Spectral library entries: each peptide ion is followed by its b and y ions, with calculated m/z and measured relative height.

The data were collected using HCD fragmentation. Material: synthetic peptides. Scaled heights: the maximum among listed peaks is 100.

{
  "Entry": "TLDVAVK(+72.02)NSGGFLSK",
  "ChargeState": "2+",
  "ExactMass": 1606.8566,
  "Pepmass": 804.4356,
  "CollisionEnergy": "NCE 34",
  "ions": [[330.17, 100, "b3"], [1009.53, 70, "y9"], [215.14, 53, "b2"], [809.42, 50, "y8"], [1179.64, 49, "y11"], [1108.60, 46, "y10"], [347.23, 31, "y3"], [147.11, 28, "y1"], [234.14, 26, "y2"], [695.37, 21, "y7"], [608.34, 15, "y6"], [429.23, 15, "b4"], [1393.73, 14, "y13"], [500.27, 14, "b5"], [551.32, 12, "y5"], [1278.71, 11, "y12"], [494.30, 7, "y4"], [599.34, 5, "b6"]]
}

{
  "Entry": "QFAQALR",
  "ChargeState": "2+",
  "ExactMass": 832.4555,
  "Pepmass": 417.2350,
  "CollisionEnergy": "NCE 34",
  "ions": [[175.12, 100, "y1"], [705.40, 19, "y6"], [353.21, 2, "y6²⁺"], [558.34, 1, "y5"], [659.35, 1, "b6"], [359.24, 1, "y3"], [288.20, 1, "y2"], [487.30, 1, "y4"], [276.13, 1, "b2"], [347.17, 1, "b3"]]
}

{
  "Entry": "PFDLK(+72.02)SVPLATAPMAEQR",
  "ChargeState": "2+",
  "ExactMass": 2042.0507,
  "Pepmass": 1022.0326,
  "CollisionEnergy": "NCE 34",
  "ions": [[1184.61, 100, "y11"], [360.16, 42, "b3"], [1370.71, 22, "y13"], [473.24, 13, "b4"], [1283.68, 10, "y12"], [731.35, 10, "y6"], [673.36, 8, "b5"], [303.18, 8, "y2"], [1570.83, 7, "y14"], [974.47, 7, "y9"], [903.44, 6, "y8"], [760.39, 5, "b6"], [175.12, 5, "y1"], [245.13, 4, "b2"], [802.39, 4, "y7"], [1087.56, 3, "y10"], [842.46, 2, "y15²⁺"], [1798.94, 1, "y16"], [503.26, 1, "y4"], [859.46, 1, "b7"], [432.22, 1, "y3"], [1683.91, 1, "y15"], [642.34, 1, "y12²⁺"], [634.30, 1, "y5"]]
}

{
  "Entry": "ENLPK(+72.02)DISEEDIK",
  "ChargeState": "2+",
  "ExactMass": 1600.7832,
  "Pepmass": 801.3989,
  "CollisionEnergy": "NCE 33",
  "ions": [[623.31, 100, "y10²⁺"], [1245.62, 100, "y10"], [244.09, 80, "b2"], [948.45, 50, "y8"], [147.11, 32, "y1"], [720.34, 32, "y6"], [260.20, 27, "y2"], [833.43, 20, "y7"], [1148.57, 20, "y9"], [679.86, 9, "y11²⁺"], [504.27, 9, "y4"], [357.18, 8, "b3"], [375.22, 5, "y3"]]
}

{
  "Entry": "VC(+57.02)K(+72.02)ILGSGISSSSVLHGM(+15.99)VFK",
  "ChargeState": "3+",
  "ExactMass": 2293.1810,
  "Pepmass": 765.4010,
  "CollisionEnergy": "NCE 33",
  "ions": [[1294.65, 100, "y12"], [734.37, 73, "y6"], [861.45, 70, "y17²⁺"], [804.91, 69, "y16²⁺"], [1207.61, 55, "y11"], [597.31, 50, "y5"], [847.45, 39, "y7"], [294.18, 37, "y2"], [647.83, 33, "y12²⁺"], [147.11, 33, "y1"], [1120.58, 33, "y10"], [1033.55, 29, "y9"], [604.31, 20, "y11²⁺"], [1087.58, 20, "b10"], [1608.81, 19, "y16"], [946.52, 16, "y8"], [917.99, 16, "y18²⁺"], [1018.05, 16, "y19²⁺"], [393.25, 15, "y3"], [732.88, 14, "y14²⁺"], [1464.75, 12, "y14"], [560.79, 10, "y10²⁺"], [517.28, 8, "y9²⁺"], [704.37, 8, "y13²⁺"]]
}

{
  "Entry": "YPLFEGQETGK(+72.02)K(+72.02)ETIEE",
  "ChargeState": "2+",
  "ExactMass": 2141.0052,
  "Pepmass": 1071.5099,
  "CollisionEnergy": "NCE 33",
  "ions": [[1322.63, 100, "b11"], [964.44, 52, "b8"], [277.10, 35, "y2"], [1065.49, 30, "b9"], [650.32, 28, "b5"], [1122.51, 26, "b10"], [835.40, 24, "b7"], [521.28, 18, "b4"], [1522.74, 14, "b12"], [374.21, 13, "b3"], [390.19, 12, "y3"], [148.06, 12, "y1"], [261.12, 9, "b2"]]
}

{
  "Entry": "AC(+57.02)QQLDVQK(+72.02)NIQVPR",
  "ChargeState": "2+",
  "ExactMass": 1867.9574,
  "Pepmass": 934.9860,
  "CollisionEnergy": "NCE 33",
  "ions": [[272.17, 100, "y2"], [1268.70, 90, "y10"], [1054.60, 71, "y8"], [1381.78, 50, "y11"], [1153.67, 43, "y9"], [926.54, 42, "y7"], [175.12, 37, "y1"], [726.43, 37, "y6"], [499.30, 34, "y4"], [371.24, 32, "y3"], [1509.84, 19, "y12"], [612.38, 16, "y5"], [1637.90, 6, "y13"]]
}

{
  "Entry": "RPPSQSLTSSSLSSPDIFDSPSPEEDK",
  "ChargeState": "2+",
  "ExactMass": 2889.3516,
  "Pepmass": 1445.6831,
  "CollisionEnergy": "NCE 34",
  "ions": [[617.28, 100, "y5"], [888.39, 76, "y8"], [801.36, 51, "y7"], [1415.71, 46, "b14"], [1627.79, 41, "b16"], [1150.49, 26, "y10"], [1241.65, 20, "b12"], [1328.68, 16, "b13"], [1263.57, 15, "y11"], [1475.65, 14, "y13"], [704.31, 14, "y6"], [1003.42, 14, "y9"], [1041.53, 10, "b10"]]
}

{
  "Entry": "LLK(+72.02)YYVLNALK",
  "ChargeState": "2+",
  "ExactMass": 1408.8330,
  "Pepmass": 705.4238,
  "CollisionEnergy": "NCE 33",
  "ions": [[983.56, 100, "y8"], [147.11, 82, "y1"], [820.49, 72, "y7"], [427.29, 69, "b3"], [1183.67, 62, "y9"], [227.18, 57, "b2"], [558.36, 41, "y5"], [657.43, 39, "y6"], [260.20, 27, "y2"], [445.28, 24, "y4"], [592.34, 23, "y9²⁺"]]
}

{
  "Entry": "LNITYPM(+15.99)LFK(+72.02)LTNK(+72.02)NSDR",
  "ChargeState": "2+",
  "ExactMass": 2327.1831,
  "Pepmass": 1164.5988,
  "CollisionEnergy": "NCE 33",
  "ions": [[228.13, 100, "b2"], [1019.51, 52, "y8"], [906.43, 52, "y7"], [1366.70, 44, "y10"], [1219.63, 41, "y9"], [1723.87, 33, "y13"], [175.12, 24, "y1"], [1479.78, 23, "y11"], [805.38, 22, "y6"], [341.22, 19, "b3"], [442.27, 18, "b4"], [491.22, 17, "y4"], [691.34, 15, "y5"], [862.44, 15, "y13²⁺"], [605.33, 8, "b5"], [377.18, 7, "y3"], [290.15, 4, "y2"]]
}